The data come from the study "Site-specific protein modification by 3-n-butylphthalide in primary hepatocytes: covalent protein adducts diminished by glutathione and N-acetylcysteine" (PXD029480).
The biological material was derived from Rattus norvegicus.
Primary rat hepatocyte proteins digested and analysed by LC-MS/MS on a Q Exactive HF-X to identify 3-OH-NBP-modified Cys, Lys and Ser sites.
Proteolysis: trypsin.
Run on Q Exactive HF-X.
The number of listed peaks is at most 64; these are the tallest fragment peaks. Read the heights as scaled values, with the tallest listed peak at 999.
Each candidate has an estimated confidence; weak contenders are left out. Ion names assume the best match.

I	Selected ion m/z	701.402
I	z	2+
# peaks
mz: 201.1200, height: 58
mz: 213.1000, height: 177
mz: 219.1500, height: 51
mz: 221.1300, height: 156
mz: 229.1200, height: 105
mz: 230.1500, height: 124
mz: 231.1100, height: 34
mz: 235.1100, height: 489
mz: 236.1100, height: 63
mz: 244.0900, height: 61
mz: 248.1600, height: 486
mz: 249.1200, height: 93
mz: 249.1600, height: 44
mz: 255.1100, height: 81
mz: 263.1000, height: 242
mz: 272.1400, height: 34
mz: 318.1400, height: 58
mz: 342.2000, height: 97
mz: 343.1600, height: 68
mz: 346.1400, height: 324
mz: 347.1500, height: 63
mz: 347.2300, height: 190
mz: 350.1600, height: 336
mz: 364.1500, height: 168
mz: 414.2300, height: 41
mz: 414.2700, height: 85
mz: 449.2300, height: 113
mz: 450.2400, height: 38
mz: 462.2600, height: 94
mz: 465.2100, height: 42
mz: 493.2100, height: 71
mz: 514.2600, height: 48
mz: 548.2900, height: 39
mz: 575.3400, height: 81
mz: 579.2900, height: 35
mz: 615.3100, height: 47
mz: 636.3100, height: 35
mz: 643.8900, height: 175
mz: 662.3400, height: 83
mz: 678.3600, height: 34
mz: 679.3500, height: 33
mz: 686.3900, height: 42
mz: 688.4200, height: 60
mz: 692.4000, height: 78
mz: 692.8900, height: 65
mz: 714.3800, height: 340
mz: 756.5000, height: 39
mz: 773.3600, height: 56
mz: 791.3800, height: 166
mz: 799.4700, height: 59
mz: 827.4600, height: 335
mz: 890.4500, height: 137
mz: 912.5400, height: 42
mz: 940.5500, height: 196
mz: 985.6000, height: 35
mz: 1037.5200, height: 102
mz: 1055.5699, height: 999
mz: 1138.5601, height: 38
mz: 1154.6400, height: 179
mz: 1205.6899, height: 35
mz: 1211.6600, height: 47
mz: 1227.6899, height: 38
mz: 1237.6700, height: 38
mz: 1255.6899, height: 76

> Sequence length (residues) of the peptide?
12 residues long.

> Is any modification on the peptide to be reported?
No.

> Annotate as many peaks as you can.
y2	248.1600
y3	347.2300
y4	462.2600
y5	575.3400
y6	688.4200
y11^2+	643.8900
b2	272.1400
b4	514.2600
b5	615.3100
b6	714.3800
b7	827.4600
b7^2+	414.2300
b8	940.5500
b9	1055.5699
b10	1154.6400
b11	1255.6899
y2-H2O	230.1500
b2-NH3	255.1100
b11-H2O	1237.6700
a7	799.4700
a11	1227.6899
prec-H2O^2+	692.4000
prec-NH3^2+	692.8900
internal LD	229.1200
internal ILD	342.2000

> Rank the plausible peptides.
DRLETVILDVTK (confidence 99%)

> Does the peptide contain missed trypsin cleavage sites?
1: after R2.